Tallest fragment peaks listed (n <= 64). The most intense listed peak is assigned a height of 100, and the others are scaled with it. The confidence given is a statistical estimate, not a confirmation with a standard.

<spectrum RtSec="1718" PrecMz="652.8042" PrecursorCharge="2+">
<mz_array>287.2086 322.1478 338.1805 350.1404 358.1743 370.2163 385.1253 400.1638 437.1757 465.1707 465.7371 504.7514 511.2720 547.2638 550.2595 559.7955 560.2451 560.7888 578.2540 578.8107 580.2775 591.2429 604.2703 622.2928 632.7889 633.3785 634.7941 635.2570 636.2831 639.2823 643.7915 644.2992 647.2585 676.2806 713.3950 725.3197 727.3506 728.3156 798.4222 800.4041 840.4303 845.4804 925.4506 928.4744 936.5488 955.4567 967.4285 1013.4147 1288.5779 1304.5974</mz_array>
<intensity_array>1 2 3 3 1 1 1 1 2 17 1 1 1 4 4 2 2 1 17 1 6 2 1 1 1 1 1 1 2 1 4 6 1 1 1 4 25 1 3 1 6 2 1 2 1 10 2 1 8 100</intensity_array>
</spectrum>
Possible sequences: {"(pyro)-QTHDIFQNYR": 0.99}
Modifications: cyclisation to pyroglutamate on the N-terminus
Formula: C58H81N17O18
Monoisotopic mass: 1303.5945 Da
Precursor error: -0.5 ppm
Backbone bonds with an ion: 5 of 9
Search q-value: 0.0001
Protein: TonB-dependent receptor (CCNA_03227, A0A0H3CB54)
Neutral mass: 1303.594 Da
Order not fixed by the main ion series: Q1-H3, Q7-N8, Y9-R10
Peak assignments: 1304.5974 = prec, 727.3506 = y5, 465.1707 = b4, 578.2540 = b5, 955.4567 = y7, 580.2775 = y4, 644.2992 = prec-H2O^2+ 13C, 840.4303 = y6, 725.3197 = b6, 550.2595 = a5, 643.7915 = prec-H2O^2+, 338.1805 = y2, 350.1404 = b3, 967.4285 = b8, 437.1757 = a4, 322.1478 = a3, 560.2451 = b5-H2O

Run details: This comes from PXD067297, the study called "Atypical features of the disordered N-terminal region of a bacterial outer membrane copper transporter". The sample was prepared from Caulobacter vibrioides NA1000. Experimental condition: strain: NA1000; medium: PYE. Protease for the digest: trypsin. Recorded on timsTOF Pro.